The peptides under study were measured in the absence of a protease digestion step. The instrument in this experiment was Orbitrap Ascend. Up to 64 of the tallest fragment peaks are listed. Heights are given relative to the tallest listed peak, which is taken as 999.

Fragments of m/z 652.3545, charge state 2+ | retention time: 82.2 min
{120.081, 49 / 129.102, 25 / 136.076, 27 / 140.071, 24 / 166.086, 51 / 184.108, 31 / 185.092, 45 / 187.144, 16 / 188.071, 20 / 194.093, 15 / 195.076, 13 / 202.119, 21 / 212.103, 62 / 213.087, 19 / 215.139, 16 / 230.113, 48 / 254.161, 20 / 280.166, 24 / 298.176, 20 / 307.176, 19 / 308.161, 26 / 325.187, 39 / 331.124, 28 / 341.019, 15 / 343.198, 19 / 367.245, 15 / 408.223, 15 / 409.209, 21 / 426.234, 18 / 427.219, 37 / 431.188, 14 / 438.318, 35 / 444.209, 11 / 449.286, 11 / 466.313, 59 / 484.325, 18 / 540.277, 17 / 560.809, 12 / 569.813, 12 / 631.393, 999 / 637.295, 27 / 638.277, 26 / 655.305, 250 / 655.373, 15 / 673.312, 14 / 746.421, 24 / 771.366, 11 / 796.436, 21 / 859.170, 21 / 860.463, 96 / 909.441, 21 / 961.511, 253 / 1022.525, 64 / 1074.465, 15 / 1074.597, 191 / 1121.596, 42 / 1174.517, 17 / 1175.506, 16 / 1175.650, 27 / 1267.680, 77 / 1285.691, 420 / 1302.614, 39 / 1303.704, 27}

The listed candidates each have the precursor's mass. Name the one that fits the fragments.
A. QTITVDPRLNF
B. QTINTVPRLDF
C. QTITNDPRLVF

C, namely QTITNDPRLVF. Matched b and y ions per candidate: 8 for A, 8 for B and 11 for C.

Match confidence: 99%
Annotated peaks: 631.393 = y5; 961.511 = y8; 655.305 = b6-H2O; 1074.597 = y9; 860.463 = y7; 1022.525 = b9-NH3; 212.103 = b2-H2O; 466.313 = int PRLV; 166.086 = y1; 120.081 = Imm-F; 230.113 = b2; 1121.596 = b10-NH3; 325.187 = b3-H2O; 427.219 = b4-NH3; 331.124 = int TND; 1303.704 = precursor; 1175.650 = y10; 746.421 = y6; 202.119 = a2; 909.441 = b8-NH3; 254.161 = int PR; 343.198 = b3; 213.087 = b2-NH3; 426.234 = b4-H2O; 540.277 = b5-H2O; 187.144 = int TI-CO; 215.139 = int TI; 367.245 = int PRL; 673.312 = b6; 569.813 = b10(2+); 560.809 = b10-H2O(2+); 444.209 = int ITND